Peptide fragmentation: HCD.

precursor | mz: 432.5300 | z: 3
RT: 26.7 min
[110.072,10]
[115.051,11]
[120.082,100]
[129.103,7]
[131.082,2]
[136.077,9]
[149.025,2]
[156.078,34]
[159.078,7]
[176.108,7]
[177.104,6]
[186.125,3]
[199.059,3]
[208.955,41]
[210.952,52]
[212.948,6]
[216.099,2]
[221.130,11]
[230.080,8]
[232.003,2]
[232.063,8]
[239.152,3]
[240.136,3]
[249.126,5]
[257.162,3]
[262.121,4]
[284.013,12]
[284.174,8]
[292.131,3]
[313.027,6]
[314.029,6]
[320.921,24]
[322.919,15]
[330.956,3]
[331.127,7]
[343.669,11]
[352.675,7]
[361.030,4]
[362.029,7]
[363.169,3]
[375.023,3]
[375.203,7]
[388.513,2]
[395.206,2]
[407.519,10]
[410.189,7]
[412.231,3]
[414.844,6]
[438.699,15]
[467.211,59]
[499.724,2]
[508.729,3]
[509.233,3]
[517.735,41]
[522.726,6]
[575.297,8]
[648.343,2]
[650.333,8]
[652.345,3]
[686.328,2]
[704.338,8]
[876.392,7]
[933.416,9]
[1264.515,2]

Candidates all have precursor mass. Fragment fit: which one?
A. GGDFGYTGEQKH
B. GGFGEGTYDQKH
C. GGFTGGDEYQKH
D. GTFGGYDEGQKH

GGFTGGDEYQKH, option C. Number of matched b and y ions: 5 for A, 6 for B, 15 for C and 9 for D.

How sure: confident
Annotation: {"immonium F": 120.082, "y8++": 467.211, "y9++": 517.735, "y1": 156.078, "y7++": 438.699, "y5-H2O++": 343.669, "FT-CO internal": 221.130, "b2": 115.051, "immonium H": 110.072, "immonium Y": 136.077, "y8": 933.416, "y2": 284.174, "GGD internal": 230.080, "y4": 575.297, "y5": 704.338, "y6++": 410.189, "y7": 876.392, "TGGD internal": 331.127, "TG internal": 159.078, "y5++": 352.675, "FT internal": 249.126, "b3": 262.121, "YQ internal": 292.131, "y9-H2O++ iso1": 509.233, "y3": 412.231, "y9-H2O++": 508.729, "QK internal": 257.162, "b4": 363.169, "y3-NH3": 395.206, "TG-CO internal": 131.082, "y5-H2O": 686.328, "TGG internal": 216.099}